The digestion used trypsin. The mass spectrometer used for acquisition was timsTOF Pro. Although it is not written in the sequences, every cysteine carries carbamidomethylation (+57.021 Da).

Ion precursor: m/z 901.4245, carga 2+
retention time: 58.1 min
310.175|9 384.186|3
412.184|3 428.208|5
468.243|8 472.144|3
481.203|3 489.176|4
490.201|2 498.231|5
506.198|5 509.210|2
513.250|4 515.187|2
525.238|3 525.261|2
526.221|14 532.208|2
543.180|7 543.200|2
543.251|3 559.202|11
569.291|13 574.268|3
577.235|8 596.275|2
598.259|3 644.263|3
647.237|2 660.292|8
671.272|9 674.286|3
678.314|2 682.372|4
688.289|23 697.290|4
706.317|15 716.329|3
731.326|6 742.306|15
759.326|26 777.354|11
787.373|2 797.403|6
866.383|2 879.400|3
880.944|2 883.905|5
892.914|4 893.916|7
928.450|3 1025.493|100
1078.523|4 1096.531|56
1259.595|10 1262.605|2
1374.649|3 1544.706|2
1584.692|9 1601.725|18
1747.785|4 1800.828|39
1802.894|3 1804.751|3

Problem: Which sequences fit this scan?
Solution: SIGGNNYAPMDITGTYK [0.99]

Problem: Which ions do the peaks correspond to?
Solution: 310.175 is y2+, 468.243 is y4+, 569.291 is y5+, 682.372 is y6+, 797.403 is y7+, 928.450 is y8+, 1025.493 is y9+, 513.250 is y9++, 1096.531 is y10+, 1259.595 is y11+, 1544.706 is y14+, 1601.725 is y15+, 543.251 is b6+, 706.317 is b7+, 777.354 is b8+, 1078.523 is y10-H2O+, 678.314 is y12-H2O++, 1584.692 is y15-NH3+, 412.184 is b5-NH3+, 525.238 is b6-H2O+, 526.221 is b6-NH3+, 892.914 is precursor-NH3++

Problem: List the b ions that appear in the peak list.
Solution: b6, b7 and b8.

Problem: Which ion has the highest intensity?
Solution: At m/z 1025.493 the ion is y9+, which denotes the last 9 residues (PMDITGTYK), charge 1+.